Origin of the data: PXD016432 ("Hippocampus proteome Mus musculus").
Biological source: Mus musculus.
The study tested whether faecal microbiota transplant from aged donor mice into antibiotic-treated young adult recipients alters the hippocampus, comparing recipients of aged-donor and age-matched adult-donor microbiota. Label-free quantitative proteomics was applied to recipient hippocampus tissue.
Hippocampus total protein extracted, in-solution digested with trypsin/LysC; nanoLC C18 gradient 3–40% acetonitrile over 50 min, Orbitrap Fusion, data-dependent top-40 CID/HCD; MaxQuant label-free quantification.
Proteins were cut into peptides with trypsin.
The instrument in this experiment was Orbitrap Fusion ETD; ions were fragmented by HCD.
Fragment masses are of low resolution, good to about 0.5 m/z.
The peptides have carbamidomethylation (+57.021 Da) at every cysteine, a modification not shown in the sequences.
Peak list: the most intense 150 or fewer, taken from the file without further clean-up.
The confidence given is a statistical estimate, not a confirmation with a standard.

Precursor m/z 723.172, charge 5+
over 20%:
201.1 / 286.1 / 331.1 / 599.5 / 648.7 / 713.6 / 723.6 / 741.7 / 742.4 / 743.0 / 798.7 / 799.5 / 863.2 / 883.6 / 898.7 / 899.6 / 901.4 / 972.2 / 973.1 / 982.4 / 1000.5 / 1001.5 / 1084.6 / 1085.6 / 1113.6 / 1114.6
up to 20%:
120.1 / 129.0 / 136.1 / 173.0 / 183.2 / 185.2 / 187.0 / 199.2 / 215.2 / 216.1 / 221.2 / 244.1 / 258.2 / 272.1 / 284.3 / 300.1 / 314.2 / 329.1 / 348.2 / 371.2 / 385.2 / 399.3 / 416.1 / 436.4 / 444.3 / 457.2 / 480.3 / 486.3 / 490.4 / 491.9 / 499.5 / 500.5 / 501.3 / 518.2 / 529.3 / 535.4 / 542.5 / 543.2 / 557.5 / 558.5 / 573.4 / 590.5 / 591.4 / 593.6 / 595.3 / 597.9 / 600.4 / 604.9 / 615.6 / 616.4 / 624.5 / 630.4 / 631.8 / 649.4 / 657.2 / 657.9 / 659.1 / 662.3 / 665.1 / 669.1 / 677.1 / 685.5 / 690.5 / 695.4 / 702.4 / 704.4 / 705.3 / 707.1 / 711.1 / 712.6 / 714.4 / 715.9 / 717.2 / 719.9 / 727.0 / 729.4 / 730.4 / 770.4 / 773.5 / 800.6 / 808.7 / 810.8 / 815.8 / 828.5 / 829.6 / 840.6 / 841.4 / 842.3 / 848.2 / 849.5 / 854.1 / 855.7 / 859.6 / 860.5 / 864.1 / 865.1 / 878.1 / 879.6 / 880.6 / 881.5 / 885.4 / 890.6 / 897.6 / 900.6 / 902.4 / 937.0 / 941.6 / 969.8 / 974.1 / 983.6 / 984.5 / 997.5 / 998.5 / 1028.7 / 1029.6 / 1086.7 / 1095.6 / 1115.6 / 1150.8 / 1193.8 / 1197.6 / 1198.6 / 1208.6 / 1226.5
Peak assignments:
997.5,y9
1084.6,y10 +S
1197.6,y11 +I
798.7,y15^2+
863.2,y16^2+ +E
898.7,y17^2+ +A
972.2,y18^2+ +F
648.7,y18^3+
1028.7,y19^2+ +I
1193.8,y23^2+
201.1,b2 +EA
272.1,b3 +A
385.2,b4 +L
729.4,b7 +KES
901.4,b9 +GD
1000.5,b10 +V
1113.6,b11 +L
258.2,y2-18
183.2,b2-18
1095.6,b11-18
244.1,a3
599.5,y17^3+ or y11^2+
120.1,Imm-F
902.4,b9 13C
998.5,y9 13C
1001.5,b10 13C
1114.6,b11 13C
1198.6,y11 13C
Candidate: EAALKESGDVLLSGADIFAELGEVISGAKPAHCEK
Estimated confidence: high, 99%
Could also be: none
Intensity explained: 30%
Bond coverage: 16 of 34
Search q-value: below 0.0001
From protein: Ketimine reductase mu-crystallin (Crym, O54983)
Protein positions: 251-285
Species: Mus musculus
Order taken from the database: E1-A2, K5-S7, G8-D9, S13-D16, L21-V24, G27-K35